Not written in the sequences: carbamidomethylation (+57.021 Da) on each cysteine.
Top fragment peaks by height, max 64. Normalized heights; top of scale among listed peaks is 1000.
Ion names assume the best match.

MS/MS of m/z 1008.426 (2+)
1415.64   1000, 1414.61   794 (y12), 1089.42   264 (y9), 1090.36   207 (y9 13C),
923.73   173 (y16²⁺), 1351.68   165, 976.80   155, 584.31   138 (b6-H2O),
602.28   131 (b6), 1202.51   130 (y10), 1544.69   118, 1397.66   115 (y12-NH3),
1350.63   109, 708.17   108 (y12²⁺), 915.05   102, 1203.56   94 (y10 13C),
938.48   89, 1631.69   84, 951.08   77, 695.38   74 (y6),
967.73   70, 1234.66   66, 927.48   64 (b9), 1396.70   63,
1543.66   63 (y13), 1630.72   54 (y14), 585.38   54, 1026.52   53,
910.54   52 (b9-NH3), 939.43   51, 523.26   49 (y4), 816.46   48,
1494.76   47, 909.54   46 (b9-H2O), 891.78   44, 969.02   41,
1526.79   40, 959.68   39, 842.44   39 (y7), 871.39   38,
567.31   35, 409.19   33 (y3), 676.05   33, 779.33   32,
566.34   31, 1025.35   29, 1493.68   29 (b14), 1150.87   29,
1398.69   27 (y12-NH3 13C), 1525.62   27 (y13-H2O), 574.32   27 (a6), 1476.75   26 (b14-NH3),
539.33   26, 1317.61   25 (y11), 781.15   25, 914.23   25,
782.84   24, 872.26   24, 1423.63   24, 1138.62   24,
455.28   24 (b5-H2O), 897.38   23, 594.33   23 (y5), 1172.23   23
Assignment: GISQSEPDLSCM[+15.9949]TANM[+15.9949]DK
Probability correct: 0.99
Modified residues: oxidation on M12 and oxidation on M16; Matched intensity: 49%; Bond coverage: 12 of 17; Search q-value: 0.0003; Taxon: Mus musculus; Neutral mass: 2014.837 Da; Residues whose order the peaks leave open: G1-I2, S3-Q4, S10-C11, M16-K18

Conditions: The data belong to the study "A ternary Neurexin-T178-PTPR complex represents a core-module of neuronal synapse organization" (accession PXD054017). Organisms in this study: Mus musculus and Rattus norvegicus. The sample: material: brain membrane fraction; treatment: affinity purification with anti-CAC1E; method: Orbitrap Elite, CID top10. Digestion of the proteins employed trypsin. Acquired with CID fragmentation. Expect fragment mass errors of up to 0.5 m/z.